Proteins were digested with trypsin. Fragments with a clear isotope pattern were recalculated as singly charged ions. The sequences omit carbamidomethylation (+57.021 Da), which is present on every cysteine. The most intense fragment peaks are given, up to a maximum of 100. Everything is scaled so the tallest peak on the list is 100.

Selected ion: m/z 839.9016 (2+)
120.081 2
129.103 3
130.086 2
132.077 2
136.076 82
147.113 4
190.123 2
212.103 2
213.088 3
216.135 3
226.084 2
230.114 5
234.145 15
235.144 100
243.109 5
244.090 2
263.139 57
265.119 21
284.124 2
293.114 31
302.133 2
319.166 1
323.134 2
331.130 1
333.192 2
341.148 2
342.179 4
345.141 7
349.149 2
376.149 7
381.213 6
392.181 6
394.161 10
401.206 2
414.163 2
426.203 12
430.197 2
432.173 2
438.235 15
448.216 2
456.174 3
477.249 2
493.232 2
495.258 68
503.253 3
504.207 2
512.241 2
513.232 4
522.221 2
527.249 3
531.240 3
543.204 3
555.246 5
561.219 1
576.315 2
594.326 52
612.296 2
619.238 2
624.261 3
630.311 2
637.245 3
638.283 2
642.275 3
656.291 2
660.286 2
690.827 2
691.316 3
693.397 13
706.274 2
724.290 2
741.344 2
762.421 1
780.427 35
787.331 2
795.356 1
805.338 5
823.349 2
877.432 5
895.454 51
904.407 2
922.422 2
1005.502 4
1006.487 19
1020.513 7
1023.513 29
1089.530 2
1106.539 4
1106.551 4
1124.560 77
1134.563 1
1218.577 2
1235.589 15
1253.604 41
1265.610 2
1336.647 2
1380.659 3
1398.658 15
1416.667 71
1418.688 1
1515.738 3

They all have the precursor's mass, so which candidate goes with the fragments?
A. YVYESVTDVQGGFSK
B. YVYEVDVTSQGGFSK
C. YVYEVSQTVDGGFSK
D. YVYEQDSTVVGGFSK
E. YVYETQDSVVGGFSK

Chosen: E (YVYETQDSVVGGFSK). Matched b and y ion counts: 14 for A, 12 for B, 13 for C, 14 for D and 18 for E.

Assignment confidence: 99%
Fragment assignments:
m/z 147.113: y(1)
m/z 234.145: y(2)
m/z 381.213: y(3)
m/z 438.235: y(4)
m/z 495.258: y(5)
m/z 594.326: y(6)
m/z 693.397: y(7)
m/z 780.427: y(8)
m/z 895.454: y(9)
m/z 1023.513: y(10)
m/z 1124.560: y(11)
m/z 1253.604: y(12)
m/z 1416.667: y(13)
m/z 1515.738: y(14)
m/z 263.139: b(2)
m/z 426.203: b(3)
m/z 555.246: b(4)
m/z 656.291: b(5)
m/z 129.103: y(1)-H2O
m/z 130.086: y(1)-NH3
m/z 216.135: y(2)-H2O
m/z 477.249: y(5)-H2O
m/z 576.315: y(6)-H2O
m/z 762.421: y(8)-H2O
m/z 1005.502: y(10)-H2O
m/z 1006.487: y(10)-NH3
m/z 503.253: y(10)-H2O²⁺
m/z 1106.551: y(11)-H2O
m/z 1235.589: y(12)-H2O
m/z 1398.658: y(13)-H2O
m/z 638.283: b(5)-H2O
m/z 235.144: a(2)
m/z 527.249: a(4)
m/z 212.103: internal TQ-H2O
m/z 230.114: internal TQ
m/z 265.119: internal YE-CO
m/z 284.124: internal DSV-H2O
m/z 293.114: internal YE
m/z 302.133: internal DSV
m/z 345.141: internal TQD
m/z 349.149: internal GGFS
m/z 376.149: internal YET-H2O
m/z 392.181: internal VYE
m/z 394.161: internal YET
m/z 401.206: internal DSVV
m/z 430.197: internal QDSV
m/z 432.173: internal TQDS
m/z 493.232: internal VYET
m/z 522.221: internal YETQ
m/z 120.081: immonium F
m/z 136.076: immonium Y